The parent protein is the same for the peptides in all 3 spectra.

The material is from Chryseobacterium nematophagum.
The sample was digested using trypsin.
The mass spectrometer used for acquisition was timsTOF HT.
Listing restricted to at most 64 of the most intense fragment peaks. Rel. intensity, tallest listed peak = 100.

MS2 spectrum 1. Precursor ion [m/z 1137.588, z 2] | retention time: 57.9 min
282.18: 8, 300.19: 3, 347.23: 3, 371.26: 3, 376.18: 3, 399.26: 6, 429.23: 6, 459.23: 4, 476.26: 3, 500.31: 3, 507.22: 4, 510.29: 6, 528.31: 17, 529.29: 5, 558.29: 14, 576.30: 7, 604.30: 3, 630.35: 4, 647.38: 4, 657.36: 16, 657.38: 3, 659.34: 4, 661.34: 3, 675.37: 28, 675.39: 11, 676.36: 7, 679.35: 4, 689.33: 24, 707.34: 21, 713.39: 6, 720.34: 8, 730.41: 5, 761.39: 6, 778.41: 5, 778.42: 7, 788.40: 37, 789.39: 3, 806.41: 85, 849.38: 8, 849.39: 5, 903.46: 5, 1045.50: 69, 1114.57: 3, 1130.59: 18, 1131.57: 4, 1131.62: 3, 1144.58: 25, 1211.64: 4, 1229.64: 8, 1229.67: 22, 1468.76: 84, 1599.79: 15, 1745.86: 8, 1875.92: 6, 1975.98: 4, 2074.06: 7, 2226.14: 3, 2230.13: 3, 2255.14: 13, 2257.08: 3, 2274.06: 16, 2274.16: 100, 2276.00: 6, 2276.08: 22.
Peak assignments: y3 = 347.23; y4 = 476.26; y6 = 720.34; y7 = 849.38; y9 = 1045.50; y10 = 1144.58; y13 = 1468.76; y14 = 1599.79; y16 = 1875.92; y18 = 2074.06; b3 = 300.19; b4 = 399.26; b5 = 528.31; b6 = 675.37; b7 = 806.41; b8 = 903.46; b10 = 1130.59; b11 = 1229.67; b3-H2O = 282.18; b5-H2O = 510.29; b6-H2O = 657.36; b7-H2O = 788.40; b11-H2O = 1211.64; a5 = 500.31; a7 = 778.42; precursor = 2274.16; int. TVVE = 429.23; int. VEFM = 507.22
Proposed peptide: VTVVEFMPNIVPVEDEEISK - 99%

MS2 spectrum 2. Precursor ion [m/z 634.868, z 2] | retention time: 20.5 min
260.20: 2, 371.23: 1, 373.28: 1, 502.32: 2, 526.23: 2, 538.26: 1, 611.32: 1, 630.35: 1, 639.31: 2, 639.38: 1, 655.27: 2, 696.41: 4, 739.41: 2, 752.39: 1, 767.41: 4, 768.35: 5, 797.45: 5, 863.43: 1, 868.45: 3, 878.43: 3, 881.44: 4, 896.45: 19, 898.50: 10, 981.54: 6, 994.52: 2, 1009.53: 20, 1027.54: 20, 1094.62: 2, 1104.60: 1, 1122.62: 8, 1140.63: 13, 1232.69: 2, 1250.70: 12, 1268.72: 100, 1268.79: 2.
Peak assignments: y2 = 260.20; y3 = 373.28; y4 = 502.32; y5 = 639.38; y6 = 696.41; y7 = 797.45; y8 = 898.50; y9 = 1027.54; y10 = 1140.63; b3 = 371.23; b6 = 630.35; b7 = 767.41; b8 = 896.45; b9 = 1009.53; b10 = 1122.62; b10-H2O = 1104.60; a7 = 739.41; a8 = 868.45; a9 = 981.54; a10 = 1094.62; precursor = 1268.72
Proposed peptide: KLETTGHEIIK - 99%

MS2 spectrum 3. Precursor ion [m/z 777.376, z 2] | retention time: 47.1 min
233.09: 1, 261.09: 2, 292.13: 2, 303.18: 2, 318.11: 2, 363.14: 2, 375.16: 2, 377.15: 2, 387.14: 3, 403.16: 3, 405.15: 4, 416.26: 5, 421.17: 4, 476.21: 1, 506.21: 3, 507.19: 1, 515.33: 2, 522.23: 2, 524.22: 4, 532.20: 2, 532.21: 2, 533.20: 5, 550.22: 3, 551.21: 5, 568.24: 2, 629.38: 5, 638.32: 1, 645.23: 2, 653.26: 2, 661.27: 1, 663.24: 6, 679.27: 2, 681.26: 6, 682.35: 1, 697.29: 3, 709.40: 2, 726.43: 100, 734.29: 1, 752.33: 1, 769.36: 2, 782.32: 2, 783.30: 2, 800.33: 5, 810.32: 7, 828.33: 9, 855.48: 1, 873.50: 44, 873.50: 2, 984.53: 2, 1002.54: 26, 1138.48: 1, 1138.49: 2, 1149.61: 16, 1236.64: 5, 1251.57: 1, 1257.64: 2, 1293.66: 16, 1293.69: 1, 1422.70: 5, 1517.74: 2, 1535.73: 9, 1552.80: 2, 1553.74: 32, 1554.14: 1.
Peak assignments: y2 = 303.18; y3 = 416.26; y4 = 515.33; y5 = 629.38; y6 = 726.43; y7 = 873.50; y8 = 1002.54; y9 = 1149.61; y10 = 1236.64; y11 = 1293.66; y12 = 1422.70; b2 = 261.09; b3 = 318.11; b4 = 405.15; b6 = 681.26; b7 = 828.33; b10 = 1138.49; b11 = 1251.57; y6-NH3 = 709.40; y8-H2O = 984.53; y11-H2O++ = 638.32; b4-H2O = 387.14; b6-H2O = 663.24; b7-H2O = 810.32; a2 = 233.09; a4 = 377.15; a6 = 653.26; a7 = 800.33; precursor = 1553.74; int. EGSF = 421.17
Proposed peptide: MEGSFEFPNVIQR - 99%

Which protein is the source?
Dihydrolipoyl dehydrogenase (lpdA, A0A3M7TG06).

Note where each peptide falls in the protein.
MEGSFEFPNVIQR (72-84), VTVVEFMPNIVPVEDEEISK (197-216), KLETTGHEIIK (426-436).

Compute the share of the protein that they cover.
44 of 462 residues; coverage 10%.